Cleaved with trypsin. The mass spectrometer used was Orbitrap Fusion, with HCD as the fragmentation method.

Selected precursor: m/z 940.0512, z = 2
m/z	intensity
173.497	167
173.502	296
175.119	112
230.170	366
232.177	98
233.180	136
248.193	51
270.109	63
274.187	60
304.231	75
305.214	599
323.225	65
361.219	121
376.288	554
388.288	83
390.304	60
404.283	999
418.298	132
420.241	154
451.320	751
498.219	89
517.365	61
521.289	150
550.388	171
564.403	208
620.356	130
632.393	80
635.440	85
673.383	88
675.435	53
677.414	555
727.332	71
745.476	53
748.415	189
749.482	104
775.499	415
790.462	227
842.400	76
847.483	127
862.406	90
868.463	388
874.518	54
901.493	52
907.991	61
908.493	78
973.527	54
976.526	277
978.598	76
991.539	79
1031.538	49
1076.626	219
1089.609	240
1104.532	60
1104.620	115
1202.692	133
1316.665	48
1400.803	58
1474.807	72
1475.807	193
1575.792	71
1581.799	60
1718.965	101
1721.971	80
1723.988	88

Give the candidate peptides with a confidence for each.
[TMTpro]-DTVQVELIPEK[TMTpro] (confident)

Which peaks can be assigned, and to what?
whole tag	305.214
b1	420.241
y1	451.320
b2	521.289
b3	620.356
y3	677.414
b4	748.415
b5	847.483
b6	976.526
b7	1089.609
b8	1202.692
Probably co-isolated: [TMTpro]-VPGDIDEVNALK[TMTpro] (2+, m/z 939.54): y2 564.403, y3 635.440, b4 673.383, y4 749.482, b6 901.493, y11 1474.807